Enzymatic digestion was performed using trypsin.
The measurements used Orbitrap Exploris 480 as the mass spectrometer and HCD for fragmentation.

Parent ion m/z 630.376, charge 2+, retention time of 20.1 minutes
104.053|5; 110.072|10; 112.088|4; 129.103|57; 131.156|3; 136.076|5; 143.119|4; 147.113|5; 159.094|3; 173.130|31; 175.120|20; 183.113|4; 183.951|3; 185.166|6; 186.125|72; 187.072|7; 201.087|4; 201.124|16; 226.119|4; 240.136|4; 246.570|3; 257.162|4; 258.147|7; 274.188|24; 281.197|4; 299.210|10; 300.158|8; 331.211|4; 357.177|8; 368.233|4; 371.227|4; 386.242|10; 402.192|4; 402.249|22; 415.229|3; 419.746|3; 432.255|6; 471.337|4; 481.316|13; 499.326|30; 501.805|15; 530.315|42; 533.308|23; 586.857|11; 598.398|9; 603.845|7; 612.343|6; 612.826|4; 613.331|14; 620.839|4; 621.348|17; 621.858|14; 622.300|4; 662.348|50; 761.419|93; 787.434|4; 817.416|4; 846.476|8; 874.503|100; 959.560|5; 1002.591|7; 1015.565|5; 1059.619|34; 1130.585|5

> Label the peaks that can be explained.
* 112.088 = immonium R-NH3
* 173.130 = a2
* 175.120 = y1
* 183.113 = b2-H2O
* 186.125 = internal GK
* 201.124 = b2
* 240.136 = b3-H2O
* 258.147 = b3
* 299.210 = internal LGK
* 331.211 = y3
* 368.233 = b4-H2O
* 386.242 = b4
* 415.229 = y4-NH3
* 432.255 = y4
* 481.316 = b5-H2O
* 499.326 = b5
* 501.805 = y9^2
* 530.315 = y10^2
* 533.308 = y5
* 586.857 = y11^2
* 598.398 = b6
* 621.858 = precursor-NH3^2
* 662.348 = y6
* 761.419 = y7
* 874.503 = y8
* 1002.591 = y9
* 1059.619 = y10

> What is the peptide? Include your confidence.
SLGKLVETTVGR
Assignment confidence: confident